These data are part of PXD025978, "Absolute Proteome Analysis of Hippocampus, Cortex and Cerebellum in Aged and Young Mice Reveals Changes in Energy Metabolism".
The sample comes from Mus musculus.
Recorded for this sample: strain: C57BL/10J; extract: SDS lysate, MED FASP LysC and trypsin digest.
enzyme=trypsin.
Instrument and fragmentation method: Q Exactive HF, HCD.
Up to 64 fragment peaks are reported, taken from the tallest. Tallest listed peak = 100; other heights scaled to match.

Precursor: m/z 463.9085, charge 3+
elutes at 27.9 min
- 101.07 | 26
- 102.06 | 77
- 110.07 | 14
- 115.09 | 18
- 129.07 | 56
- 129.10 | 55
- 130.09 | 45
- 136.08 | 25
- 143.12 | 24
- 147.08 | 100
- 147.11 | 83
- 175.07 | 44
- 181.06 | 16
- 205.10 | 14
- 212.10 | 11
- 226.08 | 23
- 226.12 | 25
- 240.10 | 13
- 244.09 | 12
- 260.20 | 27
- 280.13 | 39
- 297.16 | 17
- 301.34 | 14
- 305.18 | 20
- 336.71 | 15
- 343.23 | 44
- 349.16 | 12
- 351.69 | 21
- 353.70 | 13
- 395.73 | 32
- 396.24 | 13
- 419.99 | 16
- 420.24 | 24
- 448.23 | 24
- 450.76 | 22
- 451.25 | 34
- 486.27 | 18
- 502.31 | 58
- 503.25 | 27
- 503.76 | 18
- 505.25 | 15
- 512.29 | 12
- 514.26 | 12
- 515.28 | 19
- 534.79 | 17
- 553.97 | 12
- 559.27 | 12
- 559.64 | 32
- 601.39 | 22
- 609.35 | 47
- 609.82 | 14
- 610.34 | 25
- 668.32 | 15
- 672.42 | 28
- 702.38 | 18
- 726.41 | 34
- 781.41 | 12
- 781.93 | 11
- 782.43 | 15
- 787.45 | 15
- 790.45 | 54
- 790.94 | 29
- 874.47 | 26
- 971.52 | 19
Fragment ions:
147.11: y1
102.06: a1
129.10: y1-H2O
130.09: y1-NH3
343.23: y3
451.25: y8-NH3++
395.73: y7++
101.07: immonium Q
448.23: int(PNHV)
226.08: b2-H2O
515.28: y9-H2O++
110.07: immonium H
349.16: int(PNH)
244.09: b2
Potential peptides:
#1 ENVEQPNHVPVK | 0.90
PTMs: none; Molecular formula: C60H96N18O20; Error: -0.8 ppm; Explained intensity: 29%; Bond coverage: 4 of 11; Protein: Inactive phospholipase C-like protein 2 (Plcl2, Q8K394); Protein positions: 600-611; Order not fixed by the main ion series: E1-N2, V3-Q5, P6-V9, P10-V11
Looks chimeric with: SSPQIRNPPSDAVQRAK (4+, m/z 463.50): b2 175.07, y4 502.31, y6 672.42, y7 787.45, y8 874.47, y9 971.52